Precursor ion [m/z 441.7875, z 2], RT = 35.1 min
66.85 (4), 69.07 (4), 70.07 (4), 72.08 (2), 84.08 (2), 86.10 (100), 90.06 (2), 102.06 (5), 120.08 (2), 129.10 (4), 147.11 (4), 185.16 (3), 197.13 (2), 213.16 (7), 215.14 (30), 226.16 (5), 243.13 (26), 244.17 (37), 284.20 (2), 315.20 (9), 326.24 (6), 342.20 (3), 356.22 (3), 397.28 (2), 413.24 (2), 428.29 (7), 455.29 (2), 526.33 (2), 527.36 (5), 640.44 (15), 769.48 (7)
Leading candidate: IEIVLAPK
ID confidence: secure
Mods: none | Molecular formula: C42H75N9O11 | Mass error: +2.1 ppm | Taxon: Myxococcus xanthus | Measured neutral mass: 881.560 Da | Residues whose order the peaks leave open: none
Peak labels: Imm-P 70.07, Imm-V 72.08, Imm-K-NH3 84.08, Imm-L/I 86.10, Imm-E 102.06, y1-H2O 129.10, y1 147.11, IV-CO internal 185.16, IV internal 213.16, a2 215.14, y2-H2O 226.16, b2 243.13, y2 244.17, VLA internal 284.20, y3 315.20, IVL internal 326.24, EIV internal 342.20, b3 356.22, IVLA internal 397.28, y4 428.29, b4 455.29, y5 527.36, y6 640.44, y7 769.48

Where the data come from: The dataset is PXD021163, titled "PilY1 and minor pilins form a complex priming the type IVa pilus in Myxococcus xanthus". Material from Myxococcus xanthus DK 1622 was analysed. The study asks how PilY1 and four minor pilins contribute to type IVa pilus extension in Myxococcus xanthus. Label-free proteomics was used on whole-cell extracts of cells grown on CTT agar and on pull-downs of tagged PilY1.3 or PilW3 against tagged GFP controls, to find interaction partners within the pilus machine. Recorded for this sample: strain: DK1622 derivative. The proteins had been digested by trypsin. Note that the instrument was Q Exactive.